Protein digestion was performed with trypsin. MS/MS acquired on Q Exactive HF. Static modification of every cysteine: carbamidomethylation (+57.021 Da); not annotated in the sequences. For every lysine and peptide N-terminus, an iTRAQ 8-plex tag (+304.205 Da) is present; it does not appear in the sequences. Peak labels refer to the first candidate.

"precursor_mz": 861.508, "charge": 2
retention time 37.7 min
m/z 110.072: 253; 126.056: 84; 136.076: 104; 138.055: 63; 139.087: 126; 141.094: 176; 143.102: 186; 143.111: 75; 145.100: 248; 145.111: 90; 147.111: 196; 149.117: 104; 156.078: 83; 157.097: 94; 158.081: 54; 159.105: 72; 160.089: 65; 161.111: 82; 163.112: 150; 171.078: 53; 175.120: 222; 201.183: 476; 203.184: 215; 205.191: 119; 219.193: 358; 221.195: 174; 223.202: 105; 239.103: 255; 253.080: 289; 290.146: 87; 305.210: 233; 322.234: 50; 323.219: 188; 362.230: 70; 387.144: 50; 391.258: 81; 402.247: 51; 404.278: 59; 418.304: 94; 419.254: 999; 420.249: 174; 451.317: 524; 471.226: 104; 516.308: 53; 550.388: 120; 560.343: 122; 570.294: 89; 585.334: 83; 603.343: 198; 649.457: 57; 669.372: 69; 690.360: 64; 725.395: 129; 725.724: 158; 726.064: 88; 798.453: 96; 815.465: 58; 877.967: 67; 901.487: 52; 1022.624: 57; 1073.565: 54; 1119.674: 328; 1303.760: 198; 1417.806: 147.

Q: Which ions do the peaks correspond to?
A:
a1	391.258
b1	419.254
y1	451.317
int. PPFE	471.226
b2	516.308
y2	550.388
y7^2	560.343
int. PPFEV	570.294
b3-H2O	585.334
b3	603.343
y3	649.457
y6	1022.624
b7	1073.565
y7	1119.674
y9	1303.760

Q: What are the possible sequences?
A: NPSPPFEVVK (confident)

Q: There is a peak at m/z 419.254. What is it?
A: m/z 419.254 is b1: the first residue (N), charge 1+.

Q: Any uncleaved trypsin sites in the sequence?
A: No.